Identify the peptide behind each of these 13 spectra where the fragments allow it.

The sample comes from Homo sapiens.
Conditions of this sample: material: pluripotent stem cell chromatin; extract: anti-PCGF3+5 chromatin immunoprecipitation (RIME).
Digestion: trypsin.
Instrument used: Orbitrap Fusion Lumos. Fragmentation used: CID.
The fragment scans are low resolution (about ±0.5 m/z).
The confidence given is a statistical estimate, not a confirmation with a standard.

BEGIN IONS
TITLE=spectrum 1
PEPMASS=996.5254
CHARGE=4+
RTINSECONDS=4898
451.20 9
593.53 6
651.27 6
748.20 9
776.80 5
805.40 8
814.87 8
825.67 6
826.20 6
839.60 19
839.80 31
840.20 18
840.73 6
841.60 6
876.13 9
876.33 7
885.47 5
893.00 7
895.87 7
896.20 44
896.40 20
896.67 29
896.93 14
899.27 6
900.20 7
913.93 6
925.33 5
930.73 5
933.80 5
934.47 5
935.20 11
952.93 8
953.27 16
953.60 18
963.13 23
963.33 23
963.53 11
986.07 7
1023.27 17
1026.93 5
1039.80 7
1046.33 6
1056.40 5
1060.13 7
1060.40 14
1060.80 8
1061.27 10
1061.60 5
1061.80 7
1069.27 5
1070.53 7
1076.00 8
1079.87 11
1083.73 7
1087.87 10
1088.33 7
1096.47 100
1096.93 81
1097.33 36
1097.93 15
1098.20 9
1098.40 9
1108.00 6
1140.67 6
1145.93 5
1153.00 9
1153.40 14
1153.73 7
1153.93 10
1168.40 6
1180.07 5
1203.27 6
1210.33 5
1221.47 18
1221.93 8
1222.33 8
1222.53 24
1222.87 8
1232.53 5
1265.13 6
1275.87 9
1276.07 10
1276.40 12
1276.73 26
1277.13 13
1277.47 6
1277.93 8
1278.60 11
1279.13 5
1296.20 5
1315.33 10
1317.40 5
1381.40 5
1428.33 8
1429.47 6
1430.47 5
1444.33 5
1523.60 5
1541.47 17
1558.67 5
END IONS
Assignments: {"451.20": "y1 +K[TMTpro]", "651.27": "y3 +SL", "1096.47": "y7", "748.20": "y10^2+ +QRN[Deamidated]", "1096.93": "y16^2+", "1153.40": "y17^2+ +L", "1221.47": "y18^2+ +H", "814.87": "y18^3+", "1278.60": "y19^2+ +L", "1060.40": "y24^3+", "805.40": "b4", "876.13": "b5 +A", "1023.27": "b6 +F", "1315.33": "b8 +YE", "1541.47": "b10 +IL", "839.80": "b11^2+ +H", "896.20": "b12^2+ +L", "1180.07": "b17^2+", "963.33": "b21^3+", "1168.40": "b7-H2O", "1523.60": "b10-H2O"}
Candidate: [TMTpro]-EQQN[Deamidated]AFYEILHLPNLNEEQRN[Deamidated]GFIQSLK[TMTpro] (35%); else [TMTpro]-EQQ[Deamidated]NAFYEILHLPNLNEEQRN[Deamidated]GFIQSLK[TMTpro] (15%); else [TMTpro]-EQ[Deamidated]QNAFYEILHLPNLNEEQRN[Deamidated]GFIQSLK[TMTpro] (15%); else [TMTpro]-EQQN[Deamidated]AFYEILHLPNLNEEQRNGFIQ[Deamidated]SLK[TMTpro] (10%); else other (25%)
Same sequence; the site is what is uncertain.

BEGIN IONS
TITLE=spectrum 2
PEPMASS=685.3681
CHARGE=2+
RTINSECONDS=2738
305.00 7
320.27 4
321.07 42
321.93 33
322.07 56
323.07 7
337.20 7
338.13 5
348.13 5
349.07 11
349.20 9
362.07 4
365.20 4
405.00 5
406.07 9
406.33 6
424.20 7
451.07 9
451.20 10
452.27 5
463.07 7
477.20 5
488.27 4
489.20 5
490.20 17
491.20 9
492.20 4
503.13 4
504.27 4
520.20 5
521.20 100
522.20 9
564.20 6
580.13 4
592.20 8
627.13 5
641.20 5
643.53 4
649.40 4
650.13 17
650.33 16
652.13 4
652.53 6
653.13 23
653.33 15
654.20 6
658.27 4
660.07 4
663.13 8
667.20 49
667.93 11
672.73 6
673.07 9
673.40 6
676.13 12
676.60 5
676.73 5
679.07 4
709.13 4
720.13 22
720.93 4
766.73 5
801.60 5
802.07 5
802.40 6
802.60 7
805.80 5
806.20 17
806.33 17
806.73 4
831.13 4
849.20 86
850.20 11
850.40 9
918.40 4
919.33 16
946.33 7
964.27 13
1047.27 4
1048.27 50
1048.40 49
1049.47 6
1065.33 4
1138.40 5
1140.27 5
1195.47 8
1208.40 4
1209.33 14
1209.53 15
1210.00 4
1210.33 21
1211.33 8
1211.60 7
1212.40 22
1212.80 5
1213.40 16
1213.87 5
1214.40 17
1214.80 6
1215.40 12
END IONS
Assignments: {"322.07": "y2 +FR", "451.20": "y3 +E", "564.20": "y4 +I", "663.13": "y5 +V", "720.13": "y6 +G", "849.20": "y7 +E", "964.27": "y8 +N[Deamidated]", "406.07": "b1 +[TMTpro]-T", "521.20": "b2 +N[Deamidated]", "650.13": "b3 +E", "806.33": "b5 +GV", "919.33": "b6 +I", "1048.27": "b7 +E", "1195.47": "b8 +F", "305.00": "y2-NH3", "946.33": "y8-H2O", "503.13": "b2-H2O", "676.13": "prec-H2O^2+", "522.20": "b2 isotope", "850.20": "y7 isotope"}
Candidate: [TMTpro]-TN[Deamidated]EGVIEFR (99%)

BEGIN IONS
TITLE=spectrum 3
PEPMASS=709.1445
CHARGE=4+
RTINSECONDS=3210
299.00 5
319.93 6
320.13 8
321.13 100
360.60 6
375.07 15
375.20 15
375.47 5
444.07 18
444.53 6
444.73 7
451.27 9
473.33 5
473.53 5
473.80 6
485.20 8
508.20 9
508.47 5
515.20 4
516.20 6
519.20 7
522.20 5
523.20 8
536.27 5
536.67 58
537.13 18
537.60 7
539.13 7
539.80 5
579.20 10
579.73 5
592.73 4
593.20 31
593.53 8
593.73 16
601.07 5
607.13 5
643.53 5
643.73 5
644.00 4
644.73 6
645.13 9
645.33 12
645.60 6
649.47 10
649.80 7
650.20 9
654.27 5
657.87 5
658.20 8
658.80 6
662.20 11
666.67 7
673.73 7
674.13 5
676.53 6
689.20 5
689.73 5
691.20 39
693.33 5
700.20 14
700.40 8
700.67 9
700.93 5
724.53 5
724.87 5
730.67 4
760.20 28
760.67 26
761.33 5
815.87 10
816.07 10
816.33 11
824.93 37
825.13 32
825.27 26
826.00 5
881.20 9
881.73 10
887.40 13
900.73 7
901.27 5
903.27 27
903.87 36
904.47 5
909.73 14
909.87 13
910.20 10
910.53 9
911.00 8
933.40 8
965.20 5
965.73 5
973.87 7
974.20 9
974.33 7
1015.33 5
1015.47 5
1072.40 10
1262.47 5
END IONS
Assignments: {"451.27": "y1 +K[TMTpro]", "760.67": "y10^2+", "824.93": "y11^2+ +E", "881.73": "y12^2+ +I", "909.87": "y13^2+ +G", "974.20": "y14^2+ +Q", "645.33": "b3 +[TMTpro]-NIL", "887.40": "b4 +K[Glutaryl]", "1015.47": "b5 +Q", "536.67": "b6^2+ +G", "593.20": "b7^2+ +I", "658.20": "b8^2+ +E", "816.07": "y11-H2O^2+"}
Candidate: [TMTpro]-NILK[Glutaryl]QGIETPEDQNDLRK[TMTpro] (85%); else other (15%)

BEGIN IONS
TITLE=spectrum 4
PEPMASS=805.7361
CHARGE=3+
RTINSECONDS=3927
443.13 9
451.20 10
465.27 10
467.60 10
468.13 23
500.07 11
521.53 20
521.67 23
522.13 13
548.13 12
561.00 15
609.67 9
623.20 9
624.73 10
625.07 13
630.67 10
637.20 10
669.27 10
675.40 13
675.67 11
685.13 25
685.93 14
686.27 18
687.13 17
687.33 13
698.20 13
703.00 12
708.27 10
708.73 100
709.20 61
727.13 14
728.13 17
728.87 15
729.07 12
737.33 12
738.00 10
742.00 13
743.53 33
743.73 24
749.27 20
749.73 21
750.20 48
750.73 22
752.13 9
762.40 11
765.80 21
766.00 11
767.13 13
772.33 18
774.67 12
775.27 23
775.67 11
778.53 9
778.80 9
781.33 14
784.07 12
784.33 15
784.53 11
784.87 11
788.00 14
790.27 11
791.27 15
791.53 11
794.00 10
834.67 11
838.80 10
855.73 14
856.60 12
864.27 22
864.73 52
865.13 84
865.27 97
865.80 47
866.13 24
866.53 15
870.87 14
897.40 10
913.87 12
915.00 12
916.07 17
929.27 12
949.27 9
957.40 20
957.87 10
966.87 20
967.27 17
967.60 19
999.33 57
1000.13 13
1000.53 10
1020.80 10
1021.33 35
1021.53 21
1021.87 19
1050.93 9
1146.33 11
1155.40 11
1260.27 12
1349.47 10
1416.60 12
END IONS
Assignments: {"675.40": "y5", "743.53": "y12^2+", "1416.60": "b9", "708.73": "b9^2+", "999.33": "y16^2+ or y8"}
Candidate: [TMTpro]-NAFYEILNM[Oxidation]PNLNEEQR (80%); else other (20%)

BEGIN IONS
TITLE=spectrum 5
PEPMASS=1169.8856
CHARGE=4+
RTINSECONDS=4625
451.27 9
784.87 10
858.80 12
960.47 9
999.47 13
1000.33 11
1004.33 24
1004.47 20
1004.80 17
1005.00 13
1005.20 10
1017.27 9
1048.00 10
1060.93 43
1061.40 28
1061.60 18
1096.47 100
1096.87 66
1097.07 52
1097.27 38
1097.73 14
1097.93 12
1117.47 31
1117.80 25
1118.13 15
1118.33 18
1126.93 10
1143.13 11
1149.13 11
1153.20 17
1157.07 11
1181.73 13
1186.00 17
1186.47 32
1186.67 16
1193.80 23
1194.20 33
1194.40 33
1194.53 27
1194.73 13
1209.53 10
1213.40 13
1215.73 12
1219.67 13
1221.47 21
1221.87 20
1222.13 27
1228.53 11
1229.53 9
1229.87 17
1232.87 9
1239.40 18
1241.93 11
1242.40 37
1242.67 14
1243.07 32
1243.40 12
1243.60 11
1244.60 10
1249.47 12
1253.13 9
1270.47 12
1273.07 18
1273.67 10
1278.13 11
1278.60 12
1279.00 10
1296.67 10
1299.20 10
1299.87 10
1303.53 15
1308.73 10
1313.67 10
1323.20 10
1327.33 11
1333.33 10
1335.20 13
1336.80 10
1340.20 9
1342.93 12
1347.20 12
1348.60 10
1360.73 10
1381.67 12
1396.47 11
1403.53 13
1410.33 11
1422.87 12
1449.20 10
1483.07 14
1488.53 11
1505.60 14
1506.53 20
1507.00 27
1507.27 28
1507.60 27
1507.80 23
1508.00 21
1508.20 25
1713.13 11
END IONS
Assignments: {"1096.87": "y7", "1153.20": "y17^2+", "1222.13": "y18^2+ +H", "1278.60": "y19^2+ +L", "1335.20": "y20^2+ +I", "858.80": "b9^2+", "1004.80": "b11^2+ +YE", "1117.80": "b13^2+ +IL", "1186.47": "b14^2+ +H", "1243.07": "b15^2+ +L", "1348.60": "b17^2+ +PN", "1194.20": "b24^3+", "1193.80": "y8-H2O"}
Candidate: [TMTpro]-FNK[TMTpro]EQQNAFYEILHLPNLNEEQRN[Deamidated]GFIQSLK[TMTpro] as its M+1 isotope (55%); else [TMTpro]-FNK[TMTpro]EQQNAFYEILHLPN[Deamidated]LNEEQRNGFIQSLK[TMTpro] as its M+1 isotope (10%); else other (35%)

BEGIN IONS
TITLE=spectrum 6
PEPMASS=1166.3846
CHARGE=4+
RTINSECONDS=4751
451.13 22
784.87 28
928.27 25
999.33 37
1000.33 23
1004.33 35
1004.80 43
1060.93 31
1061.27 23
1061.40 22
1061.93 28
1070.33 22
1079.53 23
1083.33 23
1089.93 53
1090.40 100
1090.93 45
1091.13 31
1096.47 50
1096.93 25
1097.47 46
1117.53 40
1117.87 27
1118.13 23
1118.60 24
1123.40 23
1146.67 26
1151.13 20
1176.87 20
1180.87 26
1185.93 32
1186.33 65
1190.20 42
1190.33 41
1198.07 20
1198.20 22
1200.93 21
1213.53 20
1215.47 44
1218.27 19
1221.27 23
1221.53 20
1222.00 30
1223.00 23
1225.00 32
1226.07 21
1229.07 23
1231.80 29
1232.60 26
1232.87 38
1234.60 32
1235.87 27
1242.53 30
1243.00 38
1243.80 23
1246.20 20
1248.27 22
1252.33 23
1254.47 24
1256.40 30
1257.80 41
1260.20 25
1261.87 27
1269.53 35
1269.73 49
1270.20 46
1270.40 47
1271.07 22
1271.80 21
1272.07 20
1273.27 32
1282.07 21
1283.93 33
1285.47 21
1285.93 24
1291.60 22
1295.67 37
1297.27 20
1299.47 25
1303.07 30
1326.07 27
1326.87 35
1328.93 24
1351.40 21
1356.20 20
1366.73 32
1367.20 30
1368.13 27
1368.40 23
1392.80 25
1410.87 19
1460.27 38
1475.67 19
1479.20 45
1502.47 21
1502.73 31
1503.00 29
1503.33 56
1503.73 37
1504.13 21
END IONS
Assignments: {"451.13": "y1 +K[TMTpro]", "1096.47": "y7", "1090.40": "y16^2+", "1146.67": "y17^2+ +L", "1215.47": "y18^2+ +H", "1271.80": "y19^2+ +L", "1392.80": "y21^2+ +EI", "1004.80": "b11^2+", "1061.27": "b12^2+ +I", "1117.53": "b13^2+ +L", "1186.33": "b14^2+ +H", "1243.00": "b15^2+ +L", "1291.60": "b16^2+ +P", "1257.80": "b26^3+", "1295.67": "b27^3+ +I", "1366.73": "y29^3+ or b6-NH3"}
Candidate: [TMTpro]-FNK[TMTpro]EQQNAFYEILHLPNLTEEQRN[Deamidated]GFIQSLK[TMTpro] (80%); else [TMTpro]-FNK[TMTpro]EQQNAFYEILHLPNLTEEQ[Deamidated]RNGFIQSLK[TMTpro] (5%)
Same sequence; the site is what is uncertain.

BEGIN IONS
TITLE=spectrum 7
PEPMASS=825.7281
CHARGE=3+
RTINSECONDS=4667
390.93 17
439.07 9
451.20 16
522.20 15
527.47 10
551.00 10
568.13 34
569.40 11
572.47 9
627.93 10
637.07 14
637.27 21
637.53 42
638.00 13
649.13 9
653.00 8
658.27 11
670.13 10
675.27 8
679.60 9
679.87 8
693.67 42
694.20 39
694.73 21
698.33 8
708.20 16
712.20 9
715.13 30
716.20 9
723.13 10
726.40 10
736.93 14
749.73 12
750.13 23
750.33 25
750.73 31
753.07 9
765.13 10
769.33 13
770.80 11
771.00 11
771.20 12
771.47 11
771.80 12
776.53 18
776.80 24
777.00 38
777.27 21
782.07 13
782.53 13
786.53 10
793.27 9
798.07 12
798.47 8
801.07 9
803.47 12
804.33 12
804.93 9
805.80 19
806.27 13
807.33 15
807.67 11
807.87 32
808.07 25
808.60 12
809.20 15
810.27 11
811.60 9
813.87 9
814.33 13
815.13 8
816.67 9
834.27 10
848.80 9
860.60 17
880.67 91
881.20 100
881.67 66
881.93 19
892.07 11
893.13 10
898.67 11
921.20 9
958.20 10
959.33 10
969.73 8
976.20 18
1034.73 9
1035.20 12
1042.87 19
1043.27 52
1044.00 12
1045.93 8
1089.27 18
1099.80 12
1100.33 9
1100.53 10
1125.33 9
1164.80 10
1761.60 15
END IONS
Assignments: {"390.93": "y3 +NEE", "715.13": "y6 +PNL", "976.20": "y8 +NM[Oxidation]", "1089.27": "y9 +L", "834.27": "b5", "693.67": "b9^2+", "750.73": "b10^2+ +L", "807.87": "b11^2+ +N", "881.20": "b12^2+ +M[Oxidation]", "1043.27": "b15^2+ +PNL", "1099.80": "b16^2+ +N", "958.20": "y8-H2O", "658.27": "b3-H2O", "716.20": "y6 isotope"}
Candidate: [TMTpro]-DQQSAFYEILNM[Oxidation]PNLNEE (90%)

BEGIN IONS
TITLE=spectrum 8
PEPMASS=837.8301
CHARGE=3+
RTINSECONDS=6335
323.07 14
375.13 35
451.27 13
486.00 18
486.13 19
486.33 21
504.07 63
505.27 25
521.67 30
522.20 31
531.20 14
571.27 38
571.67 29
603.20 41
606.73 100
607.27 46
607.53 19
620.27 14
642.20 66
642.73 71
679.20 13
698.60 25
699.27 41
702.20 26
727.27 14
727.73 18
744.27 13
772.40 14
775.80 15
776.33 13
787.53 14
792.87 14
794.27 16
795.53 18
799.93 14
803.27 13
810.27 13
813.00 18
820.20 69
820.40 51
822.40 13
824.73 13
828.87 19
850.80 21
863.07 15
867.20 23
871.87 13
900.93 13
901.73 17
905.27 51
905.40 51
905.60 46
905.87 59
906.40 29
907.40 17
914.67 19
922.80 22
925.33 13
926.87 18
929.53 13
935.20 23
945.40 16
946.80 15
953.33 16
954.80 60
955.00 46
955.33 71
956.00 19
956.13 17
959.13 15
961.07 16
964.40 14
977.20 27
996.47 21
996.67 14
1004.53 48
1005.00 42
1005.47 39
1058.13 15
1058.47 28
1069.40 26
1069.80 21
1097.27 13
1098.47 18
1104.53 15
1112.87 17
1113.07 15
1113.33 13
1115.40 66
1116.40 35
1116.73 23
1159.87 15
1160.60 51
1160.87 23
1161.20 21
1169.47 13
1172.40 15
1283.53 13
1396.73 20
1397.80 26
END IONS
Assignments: {"375.13": "y3 +SLR", "504.07": "y4 +E", "603.20": "y5 +V", "702.20": "y6 +V", "1058.47": "y8 +NK[Glutaryl]", "1115.40": "y9 +G", "531.20": "b2 +[TMTpro]-IL", "1283.53": "b10", "642.73": "b10^2+", "1396.73": "b11 +L", "699.27": "b11^2+", "727.27": "b12^2+ +G", "905.87": "b14^2+ +NK[Glutaryl]", "955.33": "b15^2+ +V", "1004.53": "b16^2+ +V", "1098.47": "y9-NH3", "486.13": "y4-H2O or b6^2+", "1116.40": "y9 isotope"}
Candidate: [TMTpro]-ILPTLEAVAALGNK[Glutaryl]VVESLR (90%)

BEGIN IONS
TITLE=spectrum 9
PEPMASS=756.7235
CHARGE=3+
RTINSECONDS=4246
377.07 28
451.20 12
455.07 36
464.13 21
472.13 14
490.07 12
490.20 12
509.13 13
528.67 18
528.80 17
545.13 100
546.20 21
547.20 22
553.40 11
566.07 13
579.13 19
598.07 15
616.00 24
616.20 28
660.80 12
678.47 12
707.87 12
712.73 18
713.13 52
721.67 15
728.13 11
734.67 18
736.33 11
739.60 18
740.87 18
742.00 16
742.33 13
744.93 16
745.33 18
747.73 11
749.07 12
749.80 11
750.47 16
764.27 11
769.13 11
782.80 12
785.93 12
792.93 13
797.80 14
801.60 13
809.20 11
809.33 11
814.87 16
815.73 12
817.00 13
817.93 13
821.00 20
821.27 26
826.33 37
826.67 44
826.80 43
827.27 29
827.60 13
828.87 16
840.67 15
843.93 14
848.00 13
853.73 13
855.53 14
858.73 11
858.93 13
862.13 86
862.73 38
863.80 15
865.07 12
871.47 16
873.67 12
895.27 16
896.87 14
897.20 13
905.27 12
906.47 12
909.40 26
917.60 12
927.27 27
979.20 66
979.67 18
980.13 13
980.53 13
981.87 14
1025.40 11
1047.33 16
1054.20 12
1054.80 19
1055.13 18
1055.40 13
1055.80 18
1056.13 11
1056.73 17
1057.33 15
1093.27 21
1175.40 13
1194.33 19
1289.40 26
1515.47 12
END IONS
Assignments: {"377.07": "y3 +AMR", "545.13": "y5 +S[Dehydrated]V", "616.20": "y6 +A", "979.20": "y9 +PEH", "490.07": "y9^2+", "1093.27": "y10 +N", "547.20": "y10^2+", "1194.33": "y11 +T", "721.67": "y13^2+ +TF", "509.13": "b2 +[TMTpro]-GF", "566.07": "b3 +G", "713.13": "b4 +F", "826.33": "b5 +I", "927.27": "b6 +T", "1175.40": "b8 +FT", "1289.40": "b9 +N", "1515.47": "b11 +PE", "826.67": "b12^2+ +H", "862.13": "b13^2+ +A", "896.87": "b14^2+ +S[Dehydrated]", "981.87": "b16^2+ +VA", "1047.33": "b17^2+ +M", "598.07": "y6-H2O or y11^2+", "546.20": "y5 isotope"}
Candidate: [TMTpro]-GFGFITFTNPEHAS[Dehydrated]VAMR (85%); else other (15%)

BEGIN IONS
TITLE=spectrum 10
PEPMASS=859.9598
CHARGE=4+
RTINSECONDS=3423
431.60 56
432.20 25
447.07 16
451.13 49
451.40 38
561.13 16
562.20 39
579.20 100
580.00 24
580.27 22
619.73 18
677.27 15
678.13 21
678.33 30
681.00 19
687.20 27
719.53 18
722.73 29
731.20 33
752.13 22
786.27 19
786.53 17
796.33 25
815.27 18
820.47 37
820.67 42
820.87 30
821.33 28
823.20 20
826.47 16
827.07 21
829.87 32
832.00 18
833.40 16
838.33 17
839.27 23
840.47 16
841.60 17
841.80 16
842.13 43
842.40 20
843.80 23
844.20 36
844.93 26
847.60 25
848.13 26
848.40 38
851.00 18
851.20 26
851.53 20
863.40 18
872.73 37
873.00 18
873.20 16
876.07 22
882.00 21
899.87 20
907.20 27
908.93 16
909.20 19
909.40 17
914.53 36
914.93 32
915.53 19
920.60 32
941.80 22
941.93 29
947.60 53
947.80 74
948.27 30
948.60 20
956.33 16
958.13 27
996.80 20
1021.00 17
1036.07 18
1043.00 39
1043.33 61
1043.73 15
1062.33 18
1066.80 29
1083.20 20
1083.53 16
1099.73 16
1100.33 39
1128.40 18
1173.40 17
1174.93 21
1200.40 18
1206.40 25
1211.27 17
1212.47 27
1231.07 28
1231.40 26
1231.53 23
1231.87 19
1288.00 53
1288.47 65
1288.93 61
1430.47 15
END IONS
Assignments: {"451.13": "y1 +K[TMTpro]", "579.20": "y2 +Q", "678.33": "y3 +V", "431.60": "y5^2+ +PS", "731.20": "b11^2+", "829.87": "b13^2+ +PV", "872.73": "b14^2+ +S", "958.13": "b16^2+ +S[Dehydrated]T", "1043.33": "b18^2+ +GI", "1100.33": "b19^2+ +N", "1173.40": "b20^2+ +F", "1231.07": "b21^2+ +D", "1288.00": "b22^2+ +N", "820.47": "b13-H2O^2+"}
Candidate: [TMTpro]-LAPASNMTSQRPVSS[Dehydrated]TGINFDNPSVQK[TMTpro] (30%); else [TMTpro]-LAPAS[Dehydrated]NMTSQRPVSSTGINFDNPSVQK[TMTpro] (20%); else [TMTpro]-LAPASNMTS[Dehydrated]QRPVSSTGINFDNPSVQK[TMTpro] (10%); else [TMTpro]-LAPASNMTSQRPVSST[Dehydrated]GINFDNPSVQK[TMTpro] (10%); else other (30%)
Same sequence; the site is what is uncertain.

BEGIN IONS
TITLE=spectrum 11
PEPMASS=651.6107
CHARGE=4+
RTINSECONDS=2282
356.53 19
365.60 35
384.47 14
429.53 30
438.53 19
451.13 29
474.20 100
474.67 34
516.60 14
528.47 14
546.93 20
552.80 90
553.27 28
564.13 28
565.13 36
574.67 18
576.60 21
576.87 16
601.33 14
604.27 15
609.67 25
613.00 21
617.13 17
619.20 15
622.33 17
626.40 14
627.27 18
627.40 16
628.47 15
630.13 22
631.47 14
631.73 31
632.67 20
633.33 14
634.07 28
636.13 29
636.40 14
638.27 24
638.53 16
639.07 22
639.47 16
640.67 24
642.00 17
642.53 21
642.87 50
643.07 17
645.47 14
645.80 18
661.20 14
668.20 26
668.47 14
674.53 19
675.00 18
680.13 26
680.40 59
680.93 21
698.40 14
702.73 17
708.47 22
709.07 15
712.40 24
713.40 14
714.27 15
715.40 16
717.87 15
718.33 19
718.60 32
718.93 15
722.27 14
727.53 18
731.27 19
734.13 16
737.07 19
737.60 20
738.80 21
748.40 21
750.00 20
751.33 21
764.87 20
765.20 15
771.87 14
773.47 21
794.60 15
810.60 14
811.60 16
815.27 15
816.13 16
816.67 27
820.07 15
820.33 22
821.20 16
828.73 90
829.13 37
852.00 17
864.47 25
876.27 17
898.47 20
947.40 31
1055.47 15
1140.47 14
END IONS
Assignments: {"451.13": "y1 +K[TMTpro]", "565.13": "y2 +N", "712.40": "y3 +F", "564.13": "y7^2+", "828.73": "y9^2+ +PK[TMTpro]", "864.47": "y10^2+ +A", "661.20": "b3 +[TMTpro]-LNE", "748.40": "b4 +S", "876.27": "b5 +Q", "947.40": "b6 +A", "738.80": "b8^2+ +PK[TMTpro]", "713.40": "y3 isotope"}
Candidate: [TMTpro]-LNESQAPK[TMTpro]ADNN[Deamidated]FNK[TMTpro] (45%); else [TMTpro]-LNESQAPK[TMTpro]ADN[Deamidated]NFNK[TMTpro] (45%)
Same sequence; the site is what is uncertain.

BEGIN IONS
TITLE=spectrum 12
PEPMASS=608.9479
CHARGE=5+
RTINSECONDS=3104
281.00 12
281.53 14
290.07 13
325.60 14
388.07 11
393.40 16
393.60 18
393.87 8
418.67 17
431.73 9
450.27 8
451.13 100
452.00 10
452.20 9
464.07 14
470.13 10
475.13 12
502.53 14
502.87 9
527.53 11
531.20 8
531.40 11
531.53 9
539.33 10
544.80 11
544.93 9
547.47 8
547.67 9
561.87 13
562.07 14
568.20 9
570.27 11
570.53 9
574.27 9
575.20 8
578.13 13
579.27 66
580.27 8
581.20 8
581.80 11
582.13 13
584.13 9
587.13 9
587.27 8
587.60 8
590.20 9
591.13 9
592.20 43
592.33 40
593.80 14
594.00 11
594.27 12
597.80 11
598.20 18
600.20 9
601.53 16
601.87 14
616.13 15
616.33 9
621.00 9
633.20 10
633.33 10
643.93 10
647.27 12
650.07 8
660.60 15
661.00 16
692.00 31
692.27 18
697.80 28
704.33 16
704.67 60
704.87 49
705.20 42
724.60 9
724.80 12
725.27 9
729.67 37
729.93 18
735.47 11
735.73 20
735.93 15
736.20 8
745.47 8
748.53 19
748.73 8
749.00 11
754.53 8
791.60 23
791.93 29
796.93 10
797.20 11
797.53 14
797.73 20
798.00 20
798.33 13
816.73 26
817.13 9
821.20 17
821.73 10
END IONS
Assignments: {"451.13": "y1 +K[TMTpro]", "579.27": "y2 +Q", "661.00": "y10^2+", "704.87": "b7^2+", "452.00": "y1 isotope", "580.27": "y2 isotope"}
Candidate: [TMTpro]-IQSLK[TMTpro]DDPSQSANVLGEAQK[TMTpro] (99%)

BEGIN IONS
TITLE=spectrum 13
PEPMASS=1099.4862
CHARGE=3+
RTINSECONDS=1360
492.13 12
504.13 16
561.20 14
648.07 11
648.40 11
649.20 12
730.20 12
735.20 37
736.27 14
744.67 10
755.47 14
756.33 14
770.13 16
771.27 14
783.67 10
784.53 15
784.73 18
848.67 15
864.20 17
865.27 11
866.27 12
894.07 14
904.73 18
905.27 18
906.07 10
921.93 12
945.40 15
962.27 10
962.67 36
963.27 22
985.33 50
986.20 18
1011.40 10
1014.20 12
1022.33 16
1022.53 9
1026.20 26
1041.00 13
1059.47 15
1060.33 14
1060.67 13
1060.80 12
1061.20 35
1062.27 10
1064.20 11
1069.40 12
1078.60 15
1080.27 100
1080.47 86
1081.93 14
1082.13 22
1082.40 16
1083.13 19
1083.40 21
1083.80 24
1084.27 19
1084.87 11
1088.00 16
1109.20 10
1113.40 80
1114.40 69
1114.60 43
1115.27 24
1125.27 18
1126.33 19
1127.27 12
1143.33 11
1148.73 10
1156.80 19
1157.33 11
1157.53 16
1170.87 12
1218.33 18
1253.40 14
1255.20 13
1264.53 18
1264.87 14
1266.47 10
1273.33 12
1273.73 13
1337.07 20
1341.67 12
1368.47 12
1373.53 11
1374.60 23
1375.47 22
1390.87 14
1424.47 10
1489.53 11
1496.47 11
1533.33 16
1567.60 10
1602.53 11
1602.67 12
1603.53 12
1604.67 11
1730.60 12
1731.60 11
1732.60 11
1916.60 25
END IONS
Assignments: {"504.13": "y5", "561.20": "y6 +G", "648.07": "y7 +S", "735.20": "y8 +S", "864.20": "y9 +E", "1011.40": "y10 +M[Oxidation]", "1125.27": "y11 +N", "1253.40": "y12 +Q", "1567.60": "y15 +GQQ[Deamidated]", "784.53": "y15^2+", "905.27": "y17^2+ +NQ", "962.67": "y18^2+ +N", "770.13": "b4", "985.33": "b6 +SQ", "1113.40": "b7 +Q", "1373.53": "b9 +PY", "894.07": "b13^2+", "1022.33": "b15^2+ +QQ[Deamidated]", "1143.33": "b17^2+ +QN", "1368.47": "b21^2+", "1533.33": "b25^2+", "492.13": "a2", "736.27": "y8 isotope", "865.27": "y9 isotope", "986.20": "b6 isotope", "1114.40": "b7 isotope"}
Candidate: [TMTpro]-QSSYSQQPYNNQGQQ[Deamidated]QNM[Oxidation]ESSGSQGGR (20%); else [TMTpro]-QSSYSQQPYNNQGQ[Deamidated]QQNM[Oxidation]ESSGSQGGR (15%); else [TMTpro]-QSSYSQQPYN[Deamidated]NQGQQQNM[Oxidation]ESSGSQGGR (15%); else [TMTpro]-QSSYSQQPYNN[Deamidated]QGQQQNM[Oxidation]ESSGSQGGR (10%); else other (40%)
Same sequence; the site is what is uncertain.